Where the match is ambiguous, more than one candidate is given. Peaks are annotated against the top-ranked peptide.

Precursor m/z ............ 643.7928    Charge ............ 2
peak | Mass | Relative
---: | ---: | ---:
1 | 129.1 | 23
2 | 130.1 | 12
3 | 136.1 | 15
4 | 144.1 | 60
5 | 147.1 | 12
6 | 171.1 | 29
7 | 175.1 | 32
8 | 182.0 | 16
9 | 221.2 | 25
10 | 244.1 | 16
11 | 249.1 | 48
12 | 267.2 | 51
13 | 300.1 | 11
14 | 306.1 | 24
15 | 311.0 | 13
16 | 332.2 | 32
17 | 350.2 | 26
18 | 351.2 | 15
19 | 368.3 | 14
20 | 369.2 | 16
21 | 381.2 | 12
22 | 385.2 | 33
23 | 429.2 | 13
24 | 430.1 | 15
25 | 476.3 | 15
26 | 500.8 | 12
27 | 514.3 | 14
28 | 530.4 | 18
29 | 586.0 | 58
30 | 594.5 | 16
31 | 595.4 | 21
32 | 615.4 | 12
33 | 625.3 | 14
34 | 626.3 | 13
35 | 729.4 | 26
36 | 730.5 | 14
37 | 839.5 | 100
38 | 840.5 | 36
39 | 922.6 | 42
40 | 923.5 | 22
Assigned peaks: y1+ = 175.1; b2-H2O+ = 249.1; b2+ = 267.2; b3-H3PO4+ = 350.2; y3-NH3+ = 368.3; y3+ = 385.2; b3-H2O+ = 430.1; y4+ = 514.3; y9-H3PO4++ = 530.4; y5-H2O+ = 625.3; y7+ = 839.5; y7+ 13C = 840.5; y8-H3PO4+ = 922.6; y8-H3PO4+ 13C = 923.5
Possible sequences:
1) EHT[Phospho]PVEEPLR, probability 99%
Mods: phosphorylation on T3
Chemical formula: C52H84N15O21P
Monoisotopic mass: 1285.5704 Da
Precursor error: +0.5 ppm
Intensity explained: 47%
From protein: Calmodulin-regulated spectrin-associated protein 1 (Camsap1, A2AHC3)
Protein positions: 1200-1209
Stretches of unproven order: E1-H2, P4-E6, P8-L9

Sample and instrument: Origin (species): Mus musculus. The experiment used Orbitrap Fusion Lumos as its mass spectrometer. Fragment masses are of low resolution, good to about 0.5 m/z.